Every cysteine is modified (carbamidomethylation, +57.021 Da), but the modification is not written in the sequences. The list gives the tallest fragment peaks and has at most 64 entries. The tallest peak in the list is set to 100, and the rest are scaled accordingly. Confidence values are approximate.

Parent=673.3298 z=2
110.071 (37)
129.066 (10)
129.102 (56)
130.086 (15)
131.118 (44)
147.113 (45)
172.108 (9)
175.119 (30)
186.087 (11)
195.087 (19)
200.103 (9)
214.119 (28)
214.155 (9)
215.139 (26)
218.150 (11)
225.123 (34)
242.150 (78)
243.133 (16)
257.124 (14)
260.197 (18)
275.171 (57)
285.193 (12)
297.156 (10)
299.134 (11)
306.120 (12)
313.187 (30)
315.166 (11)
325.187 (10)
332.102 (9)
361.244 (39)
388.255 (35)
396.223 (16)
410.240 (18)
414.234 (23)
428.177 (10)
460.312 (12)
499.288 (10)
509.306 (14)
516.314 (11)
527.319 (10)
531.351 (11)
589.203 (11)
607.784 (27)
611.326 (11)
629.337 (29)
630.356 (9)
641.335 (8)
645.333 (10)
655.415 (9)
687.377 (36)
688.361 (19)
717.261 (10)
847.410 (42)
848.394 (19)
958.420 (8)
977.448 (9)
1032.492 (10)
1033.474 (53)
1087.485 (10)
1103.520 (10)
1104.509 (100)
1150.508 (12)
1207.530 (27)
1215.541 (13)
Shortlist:
#1 IQAGQ[Deamidated]CGNQIGAK: 0.50
#2 LQAGQ[Deamidated]CGNQIGAK: 0.50
Mass alone cannot separate the I and L versions.
Labelled peaks under the best match:
internal AG: 129.066
y(1)-H2O: 129.102
y(1)-NH3: 130.086
y(1): 147.113
internal QA-CO: 172.108
internal QA: 200.103
a(2): 214.155
y(2): 218.150
b(2)-NH3: 225.123
b(2): 242.150
internal QAG: 257.124
y(3): 275.171
a(3): 285.193
b(3): 313.187
internal CGN: 332.102
y(4): 388.255
y(5)-NH3: 499.288
y(5): 516.314
y(6): 630.356
y(7): 687.377
y(8): 847.410
y(10): 1033.474
y(11)-NH3: 1087.485
y(11): 1104.509
y(12)-NH3: 1215.541

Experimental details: The specimen is from Homo sapiens. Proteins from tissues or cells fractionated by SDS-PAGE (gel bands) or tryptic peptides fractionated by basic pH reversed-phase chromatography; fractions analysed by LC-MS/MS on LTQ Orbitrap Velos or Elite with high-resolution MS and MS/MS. The sample: clinical group: histologically normal; time: adult; material: frontal cortex; extract: basic reversed-phase peptide fractionation; method: basic reversed-phase fractionation, LTQ Orbitrap Elite; fraction: 12. MS/MS fragmentation: HCD.